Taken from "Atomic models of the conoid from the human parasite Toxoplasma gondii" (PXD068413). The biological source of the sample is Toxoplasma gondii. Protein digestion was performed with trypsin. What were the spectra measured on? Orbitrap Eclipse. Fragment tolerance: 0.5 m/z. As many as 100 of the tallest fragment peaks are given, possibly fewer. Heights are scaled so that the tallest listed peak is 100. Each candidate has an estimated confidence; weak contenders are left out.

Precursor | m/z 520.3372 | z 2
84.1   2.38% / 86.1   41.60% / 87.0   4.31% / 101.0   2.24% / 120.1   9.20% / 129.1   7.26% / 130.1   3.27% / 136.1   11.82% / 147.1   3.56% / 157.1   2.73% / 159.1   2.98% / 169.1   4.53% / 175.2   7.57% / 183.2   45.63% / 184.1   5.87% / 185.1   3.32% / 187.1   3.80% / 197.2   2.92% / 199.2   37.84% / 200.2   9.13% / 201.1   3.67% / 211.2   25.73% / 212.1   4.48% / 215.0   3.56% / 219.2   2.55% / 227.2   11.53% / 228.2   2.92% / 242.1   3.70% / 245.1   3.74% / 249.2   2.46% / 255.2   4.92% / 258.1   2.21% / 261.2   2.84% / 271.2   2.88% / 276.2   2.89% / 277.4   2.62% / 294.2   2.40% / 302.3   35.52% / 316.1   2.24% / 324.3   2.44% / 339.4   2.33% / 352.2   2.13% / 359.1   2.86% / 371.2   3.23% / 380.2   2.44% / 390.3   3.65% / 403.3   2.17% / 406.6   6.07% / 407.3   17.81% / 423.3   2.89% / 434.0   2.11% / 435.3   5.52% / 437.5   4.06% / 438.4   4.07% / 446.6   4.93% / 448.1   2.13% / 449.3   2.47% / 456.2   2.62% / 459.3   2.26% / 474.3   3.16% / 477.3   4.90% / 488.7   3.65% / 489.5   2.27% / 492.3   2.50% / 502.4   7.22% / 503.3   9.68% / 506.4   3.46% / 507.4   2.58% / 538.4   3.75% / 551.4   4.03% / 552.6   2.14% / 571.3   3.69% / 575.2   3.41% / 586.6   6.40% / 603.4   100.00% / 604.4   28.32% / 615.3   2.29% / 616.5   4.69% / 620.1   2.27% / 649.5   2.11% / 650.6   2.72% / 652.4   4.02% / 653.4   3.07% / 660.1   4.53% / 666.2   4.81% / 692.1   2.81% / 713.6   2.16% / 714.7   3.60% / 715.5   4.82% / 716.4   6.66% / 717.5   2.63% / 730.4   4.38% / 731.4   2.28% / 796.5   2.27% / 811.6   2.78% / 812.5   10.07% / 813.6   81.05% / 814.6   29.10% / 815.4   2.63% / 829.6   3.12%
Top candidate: LLPLPAFLR (prob. 99%)
Modifications: none; Molecular formula: C52H86N12O10; Calculated monoisotopic mass: 1038.6590 Da; Precursor mass error: +0.8 ppm; Cleavages seen: 5 of 8; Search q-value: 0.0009; Protein match: Uncharacterized protein (TGME49_309885, S8GCX2); Position in protein: 1004-1012; Observed mass: 1038.660 Da
Explained peaks:
ion	m/z
y1+	175.2
y3+	435.3
y5+	603.4
y5++	302.3
y7+	813.6
y7++	407.3
b2+	227.2
b3+	324.3
b4+	437.5
y2-NH3+	271.2
y7-NH3+	796.5
a2+	199.2
imm. F	120.1
y5+ isotope	604.4
y7+ isotope	814.6